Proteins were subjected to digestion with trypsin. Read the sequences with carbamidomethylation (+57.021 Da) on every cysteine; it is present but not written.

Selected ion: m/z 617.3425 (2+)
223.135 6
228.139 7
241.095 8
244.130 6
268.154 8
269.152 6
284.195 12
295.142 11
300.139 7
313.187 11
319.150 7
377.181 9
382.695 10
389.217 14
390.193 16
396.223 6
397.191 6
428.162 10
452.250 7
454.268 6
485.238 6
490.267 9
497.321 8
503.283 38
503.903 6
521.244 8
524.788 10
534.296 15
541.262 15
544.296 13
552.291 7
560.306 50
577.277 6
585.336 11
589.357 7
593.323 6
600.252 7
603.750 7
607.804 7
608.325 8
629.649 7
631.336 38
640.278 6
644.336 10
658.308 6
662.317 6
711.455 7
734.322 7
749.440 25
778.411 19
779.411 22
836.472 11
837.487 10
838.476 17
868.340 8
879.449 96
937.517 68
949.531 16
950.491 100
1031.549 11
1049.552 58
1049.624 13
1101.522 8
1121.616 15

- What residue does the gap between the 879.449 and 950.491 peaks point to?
  Taking the difference yields 71.042, in agreement with alanine (A), residue mass 71.037.

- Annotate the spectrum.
  y2-NH3	244.130
b3	284.195
int(TFAG)	377.181
int(FAGI)	389.217
y3	390.193
y4	503.283
y11-NH3^2	552.291
y5	560.306
b6-H2O	585.336
precursor-H2O^2	608.325
y6	631.336
y7	778.411
y8	879.449
y9	950.491
y10-H2O	1031.549
y10	1049.552

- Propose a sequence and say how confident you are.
  #1 LAVATFAGIENK [0.99]

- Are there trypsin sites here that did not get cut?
  Zero missed sites.

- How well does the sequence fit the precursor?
  The expected m/z is 617.3455, making the error -4.9 ppm.

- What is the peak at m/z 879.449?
  m/z 879.449 is due to y8, that is, the last 8 residues (TFAGIENK), charge 1+.